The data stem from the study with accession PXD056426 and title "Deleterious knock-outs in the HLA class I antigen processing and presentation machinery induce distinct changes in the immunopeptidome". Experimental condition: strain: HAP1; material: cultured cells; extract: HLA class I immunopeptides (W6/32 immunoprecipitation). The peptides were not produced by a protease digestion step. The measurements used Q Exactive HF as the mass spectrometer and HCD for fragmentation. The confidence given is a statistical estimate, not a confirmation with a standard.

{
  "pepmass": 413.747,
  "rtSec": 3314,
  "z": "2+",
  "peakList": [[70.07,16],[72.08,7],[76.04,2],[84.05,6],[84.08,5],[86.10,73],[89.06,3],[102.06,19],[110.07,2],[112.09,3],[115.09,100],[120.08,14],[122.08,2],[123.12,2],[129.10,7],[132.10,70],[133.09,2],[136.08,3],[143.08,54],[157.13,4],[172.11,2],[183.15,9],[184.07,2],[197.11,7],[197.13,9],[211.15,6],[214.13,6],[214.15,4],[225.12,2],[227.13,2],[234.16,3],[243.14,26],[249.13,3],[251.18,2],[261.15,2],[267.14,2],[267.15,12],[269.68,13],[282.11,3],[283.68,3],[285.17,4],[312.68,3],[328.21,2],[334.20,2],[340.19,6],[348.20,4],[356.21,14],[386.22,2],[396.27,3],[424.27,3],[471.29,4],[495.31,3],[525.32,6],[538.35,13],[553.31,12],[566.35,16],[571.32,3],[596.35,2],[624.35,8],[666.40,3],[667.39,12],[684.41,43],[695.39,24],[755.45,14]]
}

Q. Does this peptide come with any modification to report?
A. None.

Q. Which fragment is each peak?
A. y1 +L (132.10), y2 +E (261.15), y4 +PL (471.29), y6 +GR (684.41), y7 +A (755.45), b2 +AA (143.08), b4 +GR (356.21), b5^2 +P (227.13), b6 +L (566.35), b6^2 (283.68), b7 +E (695.39), b7^2 (348.20), y2-18 (243.14), y6-18 (666.40), a2 (115.09), a3 (172.11), a4 (328.21), a6 (538.35), a7 (667.39), internal PL-28 (183.15), internal PL (211.15), internal GR (214.13), internal AGR (285.17), internal PLE (340.19), internal GRPL (424.27), imm. P (70.07), imm. E-18 (84.05), imm. L/I (86.10), imm. E (102.06), imm. R-17 (112.09)

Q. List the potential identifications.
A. AAGRPLEL (confident)

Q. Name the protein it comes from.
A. Lamina-associated polypeptide 2, isoforms beta/gamma (TMPO, P42167), residues 370 to 377.